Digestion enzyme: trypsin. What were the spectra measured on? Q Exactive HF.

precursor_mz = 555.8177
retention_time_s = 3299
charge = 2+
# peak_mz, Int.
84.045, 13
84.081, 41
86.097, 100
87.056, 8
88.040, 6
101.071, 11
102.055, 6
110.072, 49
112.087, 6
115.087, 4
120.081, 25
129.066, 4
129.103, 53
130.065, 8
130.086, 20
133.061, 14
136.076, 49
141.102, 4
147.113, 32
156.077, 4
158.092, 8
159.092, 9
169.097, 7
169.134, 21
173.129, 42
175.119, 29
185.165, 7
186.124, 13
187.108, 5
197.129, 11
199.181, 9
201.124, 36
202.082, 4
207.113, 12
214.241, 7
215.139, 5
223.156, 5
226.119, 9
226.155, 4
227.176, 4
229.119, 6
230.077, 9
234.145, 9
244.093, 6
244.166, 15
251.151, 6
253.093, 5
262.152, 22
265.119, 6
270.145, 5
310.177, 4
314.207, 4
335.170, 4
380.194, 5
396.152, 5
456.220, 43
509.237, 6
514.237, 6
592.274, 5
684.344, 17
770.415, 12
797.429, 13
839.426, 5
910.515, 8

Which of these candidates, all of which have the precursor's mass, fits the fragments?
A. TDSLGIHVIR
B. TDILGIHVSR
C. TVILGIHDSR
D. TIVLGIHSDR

Option C. Matching the b and y ions to the spectrum gives 1 for A, 2 for B, 8 for C and 6 for D.

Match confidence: 99%
Interpreted peaks:
imm(L/I) 86.097
imm(D) 88.040
imm(H) 110.072
imm(R-NH3) 112.087
y1-NH3 158.092
a2 173.129
y1 175.119
b2 201.124
y2 262.152
b3 314.207
y4 514.237
y6 684.344
y7 797.429
y8 910.515